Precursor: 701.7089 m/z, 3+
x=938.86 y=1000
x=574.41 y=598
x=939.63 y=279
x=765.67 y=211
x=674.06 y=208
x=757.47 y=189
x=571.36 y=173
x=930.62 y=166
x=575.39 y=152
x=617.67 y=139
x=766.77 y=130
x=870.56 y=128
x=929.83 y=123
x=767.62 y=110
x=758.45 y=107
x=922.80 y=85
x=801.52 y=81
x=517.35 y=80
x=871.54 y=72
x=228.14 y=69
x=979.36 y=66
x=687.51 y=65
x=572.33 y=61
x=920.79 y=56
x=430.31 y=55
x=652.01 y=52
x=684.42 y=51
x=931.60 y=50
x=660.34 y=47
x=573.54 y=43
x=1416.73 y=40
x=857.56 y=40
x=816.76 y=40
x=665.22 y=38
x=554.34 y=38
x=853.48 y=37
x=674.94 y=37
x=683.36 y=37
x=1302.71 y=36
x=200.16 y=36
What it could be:
  NLPFVWLSSEENIGSGLLK: secure
Modifications: none
Formula: C97H151N23O29
Precursor error: +0.0 ppm
Share of listed intensity explained: 79%
Organism: Saccharomyces cerevisiae
Neutral mass: 2102.105 Da
Residues whose order the peaks leave open: N1-L2, P3-F4, S8-E10, G16-L17, L18-K19
Assignments: 938.86 [y17^2], 574.41 [y6], 765.67 [b13^2], 674.06 [y13^2], 757.47 [b6], 571.36 [b5], 930.62 [y9], 575.39 [y6 isotope], 617.67 [y12^2], 870.56 [b7], 758.45 [b6 isotope], 922.80 [b17^2], 801.52 [y8], 517.35 [y5], 871.54 [b7 isotope], 228.14 [b2], 687.51 [y7], 572.33 [b5 isotope], 430.31 [y4], 652.01 [b11^2], 931.60 [y9 isotope], 1416.73 [b12], 816.76 [y15^2], 554.34 [b5-NH3], 853.48 [b7-NH3], 1302.71 [b11], 200.16 [a2]

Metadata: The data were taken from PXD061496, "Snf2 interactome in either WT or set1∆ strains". Species sampled: Saccharomyces cerevisiae. Experimental condition: material: Snf2-GFP affinity purification; extract: GFP nanobody pull-down, in-gel trypsin digest. Proteins were digested with trypsin. Which instrument? Orbitrap Fusion. Low-resolution MS/MS; allow 0.5 m/z on fragment masses.